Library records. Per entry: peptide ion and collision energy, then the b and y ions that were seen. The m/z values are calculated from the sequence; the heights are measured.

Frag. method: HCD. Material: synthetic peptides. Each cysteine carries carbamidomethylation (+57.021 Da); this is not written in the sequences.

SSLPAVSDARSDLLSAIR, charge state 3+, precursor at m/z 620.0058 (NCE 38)
175.071 7 b2
175.119 18 y1
288.203 2 y2
359.240 2 y3
446.272 6 y4
515.804 1 y9^2
551.322 66 y10^2
559.356 4 y5
608.836 4 y11^2
652.352 19 y12^2
672.440 16 y6
701.886 40 y13^2
737.405 55 y14^2
785.931 100 y15^2
787.467 3 y7
842.473 3 y16^2
874.499 7 y8
885.989 1 y17^2

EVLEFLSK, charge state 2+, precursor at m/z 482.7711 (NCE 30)
147.113 13 y1
229.118 19 b2
234.145 62 y2
342.202 2 b3
347.229 33 y3
368.716 18 y6^2
494.297 96 y4
623.340 91 y5
736.424 100 y6
835.492 4 y7

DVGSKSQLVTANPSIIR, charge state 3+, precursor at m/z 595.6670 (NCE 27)
175.119 7 y1
215.103 28 b2
272.124 2 b3
288.203 3 y2
293.190 28 y5^2
350.211 7 y6^2
351.674 5 b7^2
359.156 2 b4
385.730 1 y7^2
401.287 3 y3
408.217 19 b8^2
436.253 4 y8^2
457.751 10 b9^2
488.319 7 y4
508.275 25 b10^2
543.793 2 b11^2
574.283 3 b6
585.372 100 y5
699.415 58 y6
702.342 21 b7
757.438 1 y14^2
770.452 31 y7
785.949 45 y15^2
815.426 60 b8
871.500 79 y8
914.494 22 b9
970.568 10 y9
1015.542 4 b10
1083.652 1 y10
1086.579 4 b11
1200.622 4 b12
1298.743 2 y12

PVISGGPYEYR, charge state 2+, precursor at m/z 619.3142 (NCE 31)
175.119 6 y1
197.128 100 b2
310.213 18 b3
338.182 12 y2
364.174 1 y5^2
397.245 7 b4
454.266 2 b5
467.225 1 y3
521.254 2 y9^2
727.341 8 y5
771.404 1 b8
784.362 12 y6
841.384 32 y7
928.416 83 y8
1041.500 90 y9
1140.568 11 y10

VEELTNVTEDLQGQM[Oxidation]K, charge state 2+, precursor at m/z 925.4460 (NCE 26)
147.113 3 y1
229.118 23 b2
294.148 10 y2
358.161 39 b3
422.207 3 y3
471.245 14 b4
479.228 34 y4
572.293 10 b5
607.287 14 y5
686.336 13 b6
690.327 3 y12^2
720.371 11 y6
746.869 3 y13^2
785.404 30 b7
811.391 5 y14^2
835.398 20 y7
875.912 2 y15^2
886.452 4 b8
964.440 22 y8
1015.494 3 b9
1065.488 100 y9
1130.521 3 b10
1164.557 23 y10
1243.605 3 b11
1278.599 29 y11
1371.664 2 b12
1379.647 27 y12
1492.731 5 y13
1621.774 2 y14

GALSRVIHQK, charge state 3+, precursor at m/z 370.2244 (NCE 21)
129.066 11 b2
147.113 2 y1
242.150 1 b3
275.171 2 y2
412.230 5 y3
417.751 4 b8^2
434.262 33 y7^2
490.804 100 y8^2
525.314 1 y4
526.322 2 y9^2
584.352 2 b6

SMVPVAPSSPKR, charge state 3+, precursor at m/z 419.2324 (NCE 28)
175.119 5 y1
219.080 85 b2
318.148 9 b3
336.195 24 y6^2
371.714 43 y7^2
400.267 3 y3
421.248 7 y8^2
469.775 100 y9^2
487.299 3 y4
519.309 16 y10^2
574.331 6 y5
671.383 82 y6
742.421 64 y7
841.489 15 y8
938.542 1 y9

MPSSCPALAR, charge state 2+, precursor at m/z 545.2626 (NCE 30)
175.119 8 y1
229.101 9 b2
246.156 4 y2
264.169 1 y5^2
316.133 8 b3
344.184 4 y6^2
359.240 1 y3
403.165 3 b4
430.277 1 y4
479.742 100 y9^2
527.330 50 y5
563.195 2 b5
687.361 19 y6
774.393 32 y7
861.425 66 y8
958.477 44 y9

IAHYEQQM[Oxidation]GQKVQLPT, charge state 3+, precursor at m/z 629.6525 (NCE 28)
120.066 2 y1
217.118 100 y2
322.187 11 b3
330.202 5 y3
435.709 2 b7^2
485.251 4 b4
509.227 2 b8^2
601.767 1 b10^2
614.293 5 b5
665.814 3 b11^2
701.853 1 y12^2
715.348 8 b12^2
742.352 5 b6
779.378 19 b13^2
835.920 17 b14^2
870.410 5 b7
1017.446 4 b8
1074.467 2 b9
1202.526 7 b10